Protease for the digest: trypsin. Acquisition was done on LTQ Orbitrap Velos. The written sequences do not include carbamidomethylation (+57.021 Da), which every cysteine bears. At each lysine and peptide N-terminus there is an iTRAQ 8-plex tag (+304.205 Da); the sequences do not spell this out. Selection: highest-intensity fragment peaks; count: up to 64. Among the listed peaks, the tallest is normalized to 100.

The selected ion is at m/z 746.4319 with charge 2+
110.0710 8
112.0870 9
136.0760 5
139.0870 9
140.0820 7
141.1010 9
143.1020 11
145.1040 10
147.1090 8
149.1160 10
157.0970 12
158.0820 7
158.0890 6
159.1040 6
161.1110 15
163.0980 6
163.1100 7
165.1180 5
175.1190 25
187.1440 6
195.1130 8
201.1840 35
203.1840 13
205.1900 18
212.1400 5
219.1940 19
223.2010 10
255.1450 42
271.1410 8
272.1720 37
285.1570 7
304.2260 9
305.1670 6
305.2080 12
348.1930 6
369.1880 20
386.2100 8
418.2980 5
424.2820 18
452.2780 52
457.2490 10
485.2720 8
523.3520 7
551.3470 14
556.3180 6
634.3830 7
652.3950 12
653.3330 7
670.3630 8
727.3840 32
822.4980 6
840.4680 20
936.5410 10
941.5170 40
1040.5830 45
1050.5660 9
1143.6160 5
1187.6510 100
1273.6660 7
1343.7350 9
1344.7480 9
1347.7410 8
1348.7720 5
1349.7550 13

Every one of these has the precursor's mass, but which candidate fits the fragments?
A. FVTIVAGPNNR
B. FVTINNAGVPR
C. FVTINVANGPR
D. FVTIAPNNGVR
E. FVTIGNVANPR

Choose E, FVTIGNVANPR.

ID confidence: confident, 99%
Peaks accounted for: 452.2780 [b1], 1040.5830 [y10], 255.1450 [y2-NH3], 941.5170 [y9], 272.1720 [y2], 727.3840 [y7], 175.1190 [y1], 840.4680 [y8], 369.1880 [y3-NH3], 424.2820 [a1], 551.3470 [b2], 652.3950 [b3], 936.5410 [b6], 457.2490 [y4], 112.0870 [imm. R-NH3], 386.2100 [y3], 271.1410 [int(GNV)], 670.3630 [y6], 634.3830 [b3-H2O], 523.3520 [a2], 653.3330 [y6-NH3], 285.1570 [int(IGN)], 822.4980 [b5], 556.3180 [y5]